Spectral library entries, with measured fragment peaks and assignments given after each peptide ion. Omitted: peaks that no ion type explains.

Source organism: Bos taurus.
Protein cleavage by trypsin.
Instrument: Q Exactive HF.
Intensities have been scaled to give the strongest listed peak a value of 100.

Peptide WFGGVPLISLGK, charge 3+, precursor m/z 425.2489
[
(120.081,22) Imm-F
(129.102,24) y_1-H2O
(130.087,13) y_1-NH3
(147.113,27) y_1
(159.092,40) Imm-W
(173.130,22) int. IS-CO
(183.149,44) int. PL-CO
(186.124,23) y_2-H2O
(201.124,15) int. IS
(204.134,78) y_2
(211.144,28) int. PL
(306.161,28) a_2
(317.218,31) y_3
(364.239,49) y_7(2+)
(404.250,100) y_4
(517.333,98) y_5
(519.271,40) a_5
(547.263,54) b_5
(630.419,35) y_6
(727.470,21) y_7
]
Est. probability: 0.99

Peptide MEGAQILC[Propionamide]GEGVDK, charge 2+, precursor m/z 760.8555
[
(129.102,28) y_1-H2O
(233.095,30) a_2
(257.124,16) int. GAQ
(261.090,41) b_2
(262.140,19) y_2
(318.110,58) b_3
(389.147,13) b_4
(418.230,33) y_4
(604.293,41) y_6
(630.296,18) b_6
(778.339,72) y_7
(891.426,100) y_8
(1004.503,60) y_9
(1115.537,23) y_10-NH3
(1260.639,28) y_12
]
Est. probability: 0.99

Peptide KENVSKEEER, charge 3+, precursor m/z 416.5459
[
(102.055,26) Imm-E
(158.093,42) y_1-NH3
(175.119,100) y_1
(258.144,24) b_2
(304.161,48) y_2
(337.160,15) y_5-NH3(2+)
(355.162,19) b_3-NH3
(408.220,18) b_7(2+)
(410.870,75) prec-NH3(3+)
(433.202,31) y_3
(454.230,19) b_4-NH3
(551.267,37) y_9-H2O(2+)
(551.758,22) y_9-NH3(2+)
(562.247,70) y_4
]
Est. probability: 0.99

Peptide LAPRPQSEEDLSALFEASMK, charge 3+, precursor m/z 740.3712
[
(157.133,67) a_2
(183.112,9) int. LS-H2O
(185.128,38) b_2
(201.123,13) int. LS
(254.159,16) int. PR
(277.120,8) int. FE
(278.152,11) y_2
(365.185,27) y_3
(436.223,26) y_4
(565.263,30) y_5
(618.813,10) b_11(2+)
(619.316,11) b_11(2+)+i
(653.320,20) b_12-H2O(2+)
(662.333,12) b_12(2+)
(662.829,14) b_12(2+)+i
(712.329,100) y_6
(825.412,71) y_7
(879.460,11) b_8
(896.455,55) y_8
(983.486,77) y_9
(1008.495,14) b_9
(1017.990,77) y_18(2+)
(1096.576,11) y_10
(1123.534,86) b_10
(1211.603,10) y_11
(1236.636,10) b_11
(1394.665,10) b_13
]
Est. probability: 0.99